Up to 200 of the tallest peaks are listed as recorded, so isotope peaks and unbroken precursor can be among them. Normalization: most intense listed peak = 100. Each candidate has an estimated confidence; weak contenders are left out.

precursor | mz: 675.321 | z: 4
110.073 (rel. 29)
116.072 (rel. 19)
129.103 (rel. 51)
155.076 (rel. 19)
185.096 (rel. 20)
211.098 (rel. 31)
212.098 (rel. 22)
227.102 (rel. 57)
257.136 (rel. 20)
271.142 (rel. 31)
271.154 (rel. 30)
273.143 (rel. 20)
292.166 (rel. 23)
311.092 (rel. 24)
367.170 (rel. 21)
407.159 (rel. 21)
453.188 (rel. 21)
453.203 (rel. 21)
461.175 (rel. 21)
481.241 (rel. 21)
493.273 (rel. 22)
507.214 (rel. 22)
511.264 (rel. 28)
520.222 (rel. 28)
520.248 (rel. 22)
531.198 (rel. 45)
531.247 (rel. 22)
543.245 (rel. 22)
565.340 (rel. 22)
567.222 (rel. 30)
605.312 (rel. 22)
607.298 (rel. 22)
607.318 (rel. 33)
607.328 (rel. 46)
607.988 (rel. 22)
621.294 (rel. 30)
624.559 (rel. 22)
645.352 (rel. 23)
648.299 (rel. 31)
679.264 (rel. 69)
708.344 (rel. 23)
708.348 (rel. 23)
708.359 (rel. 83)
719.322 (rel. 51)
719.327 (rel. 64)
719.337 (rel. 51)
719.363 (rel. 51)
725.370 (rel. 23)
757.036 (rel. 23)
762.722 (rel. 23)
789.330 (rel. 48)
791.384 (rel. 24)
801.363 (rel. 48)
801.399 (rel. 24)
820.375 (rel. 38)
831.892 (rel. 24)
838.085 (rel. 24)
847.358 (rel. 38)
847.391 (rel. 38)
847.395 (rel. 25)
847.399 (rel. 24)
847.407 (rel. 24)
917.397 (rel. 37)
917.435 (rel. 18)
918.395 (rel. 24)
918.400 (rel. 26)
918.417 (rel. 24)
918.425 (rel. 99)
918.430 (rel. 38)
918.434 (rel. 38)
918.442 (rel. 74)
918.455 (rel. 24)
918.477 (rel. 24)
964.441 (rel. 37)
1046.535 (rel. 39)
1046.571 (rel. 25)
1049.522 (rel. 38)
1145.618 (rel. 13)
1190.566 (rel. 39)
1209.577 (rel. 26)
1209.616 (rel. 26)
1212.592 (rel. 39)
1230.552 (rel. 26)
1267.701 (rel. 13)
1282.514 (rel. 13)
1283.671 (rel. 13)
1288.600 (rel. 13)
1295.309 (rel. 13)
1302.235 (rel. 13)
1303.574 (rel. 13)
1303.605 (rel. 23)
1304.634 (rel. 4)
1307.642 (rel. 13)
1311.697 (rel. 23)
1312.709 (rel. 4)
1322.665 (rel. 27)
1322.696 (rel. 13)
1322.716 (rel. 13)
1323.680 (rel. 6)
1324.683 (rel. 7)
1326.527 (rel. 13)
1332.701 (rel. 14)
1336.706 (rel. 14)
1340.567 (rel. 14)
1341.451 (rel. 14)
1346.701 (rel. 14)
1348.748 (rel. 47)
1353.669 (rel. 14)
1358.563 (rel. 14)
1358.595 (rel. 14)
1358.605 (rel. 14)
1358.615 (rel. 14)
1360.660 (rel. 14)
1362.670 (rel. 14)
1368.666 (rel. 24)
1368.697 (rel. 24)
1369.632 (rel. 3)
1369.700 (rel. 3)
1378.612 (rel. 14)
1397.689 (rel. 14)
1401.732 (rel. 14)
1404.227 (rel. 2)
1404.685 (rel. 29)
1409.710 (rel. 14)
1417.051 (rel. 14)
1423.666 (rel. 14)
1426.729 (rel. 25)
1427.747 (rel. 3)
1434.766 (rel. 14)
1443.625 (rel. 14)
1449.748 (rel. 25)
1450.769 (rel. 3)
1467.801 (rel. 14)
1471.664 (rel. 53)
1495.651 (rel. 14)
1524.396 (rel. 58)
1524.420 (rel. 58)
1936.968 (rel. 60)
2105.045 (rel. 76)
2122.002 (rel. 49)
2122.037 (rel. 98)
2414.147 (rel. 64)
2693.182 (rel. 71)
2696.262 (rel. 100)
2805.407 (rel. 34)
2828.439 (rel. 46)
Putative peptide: EGPEYWDRNTQIYKAQAQTDRE (99%)
Modifications: none; Chemical formula: C116H172N34O41; Explained intensity: 17%; Bonds covered: 14 of 21; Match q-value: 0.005; From protein: HLA class I histocompatibility antigen, B alpha chain (HLA-B, P01889); Location: 79-100; Species: Homo sapiens; Precursor neutral mass: 2697.255 Da; Order not shown by the fragments: E1-G2, P3-E4, R8-T10, T19-E22
Explained peaks:
- y4, 520.248
- y5, 648.299
- y6, 719.327
- y7, 847.391
- y8, 918.430
- y9, 1046.535
- y10, 1209.577
- y10^2, 605.312
- y11, 1322.665
- y12, 1450.769
- y15^3, 607.988
- y16, 1936.968
- y17^3, 708.348
- y18^3, 762.722
- y20^3, 838.085
- y11-H2O, 1304.634
- y17-H2O, 2105.045
- b10-H2O, 1230.552
- b11-H2O, 1358.595
- b12-H2O, 1471.664
- b15-H2O^2, 917.397
- y11 M+1, 1323.680
- y11 M+2, 1324.683

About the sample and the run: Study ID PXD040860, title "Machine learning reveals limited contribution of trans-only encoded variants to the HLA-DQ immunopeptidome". Source species: Homo sapiens. Recorded for this sample: run type: fraction series; strain: IHW09013; material: HLA-homozygous B lymphoblastoid cells; medium: RPMI with 15% fetal bovine serum and sodium pyruvate; extract: HLA-DQ-bound peptides (SPVL3 antibody affinity eluate); fraction: RP-HPLC fraction 20. The analysis was done without digesting the sample with a protease. MS/MS acquired on TripleTOF 5600.